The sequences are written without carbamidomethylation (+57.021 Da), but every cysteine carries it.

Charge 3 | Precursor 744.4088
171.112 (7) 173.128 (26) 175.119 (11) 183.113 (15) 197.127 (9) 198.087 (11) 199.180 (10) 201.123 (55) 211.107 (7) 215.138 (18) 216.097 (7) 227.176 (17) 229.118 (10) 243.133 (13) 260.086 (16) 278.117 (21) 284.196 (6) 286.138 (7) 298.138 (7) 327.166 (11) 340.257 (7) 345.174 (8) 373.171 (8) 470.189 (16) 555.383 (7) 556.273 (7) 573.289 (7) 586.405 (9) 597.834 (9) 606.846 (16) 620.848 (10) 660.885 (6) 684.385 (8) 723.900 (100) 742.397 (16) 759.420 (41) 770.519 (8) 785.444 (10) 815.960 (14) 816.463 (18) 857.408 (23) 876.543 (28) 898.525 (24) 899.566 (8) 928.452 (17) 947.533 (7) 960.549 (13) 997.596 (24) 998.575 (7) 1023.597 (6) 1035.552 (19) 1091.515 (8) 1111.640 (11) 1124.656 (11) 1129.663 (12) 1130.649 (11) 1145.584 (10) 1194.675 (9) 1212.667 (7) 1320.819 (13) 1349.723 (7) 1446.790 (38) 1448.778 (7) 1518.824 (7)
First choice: EVSDGIIAPGYTEEALAVLRK
Probability correct: 90%
PTMs: none
Precursor error: +9.0 ppm
Intensity explained: 43%
Bonds covered: 9 of 20
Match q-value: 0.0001
Protein: Bifunctional purine biosynthesis protein ATIC (100116524, A0A7M7IVY6)
Location: 337-357
Organism: Nasonia vitripennis
Neutral mass: 2230.205 Da
Fragment annotation:
| m/z | ion |
|---|---|
| 201.123 | a2 |
| 211.107 | b2-H2O |
| 229.118 | b2 |
| 260.086 | SDG internal |
| 284.196 | GII internal |
| 286.138 | DGI internal |
| 298.138 | b3-H2O |
| 373.171 | SDGI internal |
| 470.189 | b5-H2O |
| 586.405 | y5 |
| 723.900 | y13²⁺ |
| 759.420 | y14²⁺ |
| 770.519 | y7 |
| 815.960 | y15²⁺ |
| 816.463 | y15²⁺ M+1 |
| 899.566 | y8 |
| 1111.640 | y10-H2O |
| 1129.663 | y10 |
| 1349.723 | y12 |
| 1446.790 | y13 |
Further peaks fit a co-eluting peptide: SILKIDDIVNTMQ/2 at m/z 745.41, with y2 278.117, b5 555.383, b7 785.444, b8 898.525, b9 997.596

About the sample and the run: The sample was sourced from Nasonia vitripennis. Protease for the digest: trypsin. The experiment used Q Exactive HF as its mass spectrometer.